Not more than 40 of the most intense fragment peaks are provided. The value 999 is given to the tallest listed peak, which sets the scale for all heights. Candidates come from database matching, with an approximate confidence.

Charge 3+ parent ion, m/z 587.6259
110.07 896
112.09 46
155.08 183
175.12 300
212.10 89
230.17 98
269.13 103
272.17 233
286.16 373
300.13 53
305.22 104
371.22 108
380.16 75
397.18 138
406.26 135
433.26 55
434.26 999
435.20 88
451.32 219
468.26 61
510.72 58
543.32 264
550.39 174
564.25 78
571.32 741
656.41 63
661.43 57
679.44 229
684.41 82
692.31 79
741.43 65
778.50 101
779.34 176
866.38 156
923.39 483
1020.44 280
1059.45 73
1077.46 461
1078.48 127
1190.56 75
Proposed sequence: [+304.2071]-EHLGPGSSQEMER
Confidence: very strong, 99%
Modifications: a TMTpro tag on the N-terminus
Molecular formula: C66[13C]7H118N20[15N]2O26S
Precursor mass error: +4.2 ppm
Explained intensity: 79%
Bonds covered: 11 of 12
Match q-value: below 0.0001
Neutral mass: 1759.856 Da
Order not shown by the fragments: M11-E12
Assignments: {"y1+": 175.12, "y3+": 435.20, "y4+": 564.25, "y5+": 692.31, "y6+": 779.34, "y7+": 866.38, "y8+": 923.39, "y9+": 1020.44, "y9++": 510.72, "y10+": 1077.46, "y11+": 1190.56, "b1+": 434.26, "b2+": 571.32, "b2++": 286.16, "b3+": 684.41, "b4+": 741.43, "b4++": 371.22, "y10-H2O+": 1059.45, "a1+": 406.26, "a2+": 543.32, "a3+": 656.41, "int(GP)": 155.08, "int(GPG)": 212.10, "H immonium": 110.07, "R-NH3 immonium": 112.09, "whole tag": 305.22}

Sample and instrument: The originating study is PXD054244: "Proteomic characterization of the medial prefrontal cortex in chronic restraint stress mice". The sample was prepared from Mus musculus. Conditions of this sample: material: medial prefrontal cortex. Digestion was done with trypsin. The instrument was Orbitrap Fusion Lumos.